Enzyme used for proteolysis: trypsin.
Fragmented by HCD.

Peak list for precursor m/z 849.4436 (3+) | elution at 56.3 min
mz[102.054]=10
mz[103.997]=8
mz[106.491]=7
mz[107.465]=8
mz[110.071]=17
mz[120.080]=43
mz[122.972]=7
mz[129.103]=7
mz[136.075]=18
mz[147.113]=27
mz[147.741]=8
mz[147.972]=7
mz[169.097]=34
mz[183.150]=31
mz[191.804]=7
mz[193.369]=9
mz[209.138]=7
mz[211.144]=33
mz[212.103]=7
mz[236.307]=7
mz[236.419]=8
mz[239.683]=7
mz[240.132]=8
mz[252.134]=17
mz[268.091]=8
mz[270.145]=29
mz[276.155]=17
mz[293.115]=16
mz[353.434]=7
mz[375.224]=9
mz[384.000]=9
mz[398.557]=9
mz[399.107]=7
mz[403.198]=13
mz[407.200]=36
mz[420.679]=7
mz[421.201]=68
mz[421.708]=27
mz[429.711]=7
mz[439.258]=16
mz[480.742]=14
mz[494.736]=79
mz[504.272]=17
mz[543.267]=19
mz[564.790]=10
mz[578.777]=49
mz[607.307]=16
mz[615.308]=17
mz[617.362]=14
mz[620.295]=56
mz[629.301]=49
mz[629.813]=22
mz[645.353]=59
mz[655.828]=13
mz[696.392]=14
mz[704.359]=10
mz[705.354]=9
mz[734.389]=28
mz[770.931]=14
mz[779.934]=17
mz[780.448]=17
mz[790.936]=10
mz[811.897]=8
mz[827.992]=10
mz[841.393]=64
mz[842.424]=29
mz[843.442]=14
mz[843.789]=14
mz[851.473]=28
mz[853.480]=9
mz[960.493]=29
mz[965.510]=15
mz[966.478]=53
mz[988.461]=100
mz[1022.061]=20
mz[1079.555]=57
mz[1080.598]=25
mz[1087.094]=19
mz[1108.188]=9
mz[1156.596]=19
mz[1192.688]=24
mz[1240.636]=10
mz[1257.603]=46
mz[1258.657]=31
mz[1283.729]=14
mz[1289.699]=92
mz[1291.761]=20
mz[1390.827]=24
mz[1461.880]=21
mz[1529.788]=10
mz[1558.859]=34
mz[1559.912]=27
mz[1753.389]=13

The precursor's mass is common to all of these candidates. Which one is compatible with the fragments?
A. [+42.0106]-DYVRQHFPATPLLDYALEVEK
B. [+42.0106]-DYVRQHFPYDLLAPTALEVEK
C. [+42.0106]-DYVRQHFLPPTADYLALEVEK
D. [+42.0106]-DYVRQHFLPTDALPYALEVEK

A, sequence [+42.0106]-DYVRQHFPATPLLDYALEVEK. Counting the matched b and y ions gives 18 for A, 12 for B, 12 for C and 11 for D.

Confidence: 90%
Labelled peaks:
m/z 102.05: imm E
m/z 110.07: imm H
m/z 120.08: imm F
m/z 129.10: y1-H2O+
m/z 136.08: imm Y
m/z 147.11: y1+
m/z 169.10: internal PA
m/z 183.15: internal PL-CO
m/z 211.14: internal PL
m/z 252.13: internal PAT-H2O
m/z 270.15: internal PAT
m/z 276.16: y2+
m/z 293.12: a2+
m/z 375.22: y3+
m/z 421.20: b6++
m/z 439.26: internal PLLD
m/z 494.74: b7++
m/z 504.27: y4+
m/z 543.27: b8++
m/z 578.78: b9++
m/z 620.30: b10-H2O++
m/z 629.30: b10++
m/z 645.35: y11++
m/z 779.93: y14++
m/z 841.39: b6+
m/z 843.44: prec-H2O+++
m/z 966.48: y8+
m/z 988.46: b7+
m/z 1079.56: y9+
m/z 1257.60: b10+
m/z 1289.70: y11+
m/z 1558.86: y14+